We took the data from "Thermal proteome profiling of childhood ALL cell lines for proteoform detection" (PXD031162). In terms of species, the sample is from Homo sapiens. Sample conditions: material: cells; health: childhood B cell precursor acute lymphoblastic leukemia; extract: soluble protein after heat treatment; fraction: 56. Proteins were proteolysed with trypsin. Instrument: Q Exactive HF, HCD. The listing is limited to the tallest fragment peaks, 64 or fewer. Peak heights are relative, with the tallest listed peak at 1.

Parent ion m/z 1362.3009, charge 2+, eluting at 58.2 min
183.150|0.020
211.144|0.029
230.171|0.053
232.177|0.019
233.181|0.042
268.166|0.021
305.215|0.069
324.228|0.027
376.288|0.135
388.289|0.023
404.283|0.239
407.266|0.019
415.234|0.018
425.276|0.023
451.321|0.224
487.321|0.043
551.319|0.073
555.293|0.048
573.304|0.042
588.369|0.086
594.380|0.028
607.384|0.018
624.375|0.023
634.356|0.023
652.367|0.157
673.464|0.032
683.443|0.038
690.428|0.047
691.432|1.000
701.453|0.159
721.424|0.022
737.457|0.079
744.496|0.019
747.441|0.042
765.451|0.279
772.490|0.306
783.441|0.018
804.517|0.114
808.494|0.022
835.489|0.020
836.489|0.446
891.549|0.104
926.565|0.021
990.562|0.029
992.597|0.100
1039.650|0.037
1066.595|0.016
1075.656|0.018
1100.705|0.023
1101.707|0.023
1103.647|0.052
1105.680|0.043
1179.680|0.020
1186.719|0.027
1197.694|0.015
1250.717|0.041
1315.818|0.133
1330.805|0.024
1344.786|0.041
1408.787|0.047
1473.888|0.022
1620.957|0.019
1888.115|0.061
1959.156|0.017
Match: (+304.21)-VM(+15.99)TIAPGLFGTPLLTSLPE(+14.02)K(+304.21)
ID confidence: very likely
Formula: C114[13C]14H213N23[15N]4O34S
Theoretical neutral mass: 2722.5840 Da
Precursor error: +1.2 ppm
Bonds covered: 16 of 19
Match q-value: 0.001
Protein: 3-hydroxyacyl-CoA dehydrogenase type-2 (HSD17B10, Q99714)
Protein's organism: Homo sapiens
Neutral mass: 2722.587 Da
Residues whose order the peaks leave open: P6-G7, G10-T11, P12-L13
Fragment matches: int(PL-CO) 183.150, int(PL) 211.144, int(PGL) 268.166, intact tag 305.215, int(PLL) 324.228, a1 376.288, b1 404.283, int(PGLF) 415.234, int(TPLL) 425.276, y1 451.321, b2-CH4SO 487.321, b2 551.319, int(PGLFGT) 573.304, b3-CH4SO 588.369, y2 594.380, a3 624.375, b3-H2O 634.356, b3 652.367, y3 691.432, b4-CH4SO 701.453, a4 737.457, b4-H2O 747.441, b4 765.451, b5-CH4SO 772.490, y4 804.517, a5 808.494, b5 836.489, y5 891.549, b7-CH4SO 926.565, b7 990.562, y6 992.597, b8-CH4SO 1039.650, a8 1075.656, b8 1103.647, y7 1105.680, b9-CH4SO 1186.719, b9 1250.717, y9 1315.818, b11-CH4SO 1344.786, b11 1408.787, y11 1473.888, y12 1620.957, y15 1888.115, y16 1959.156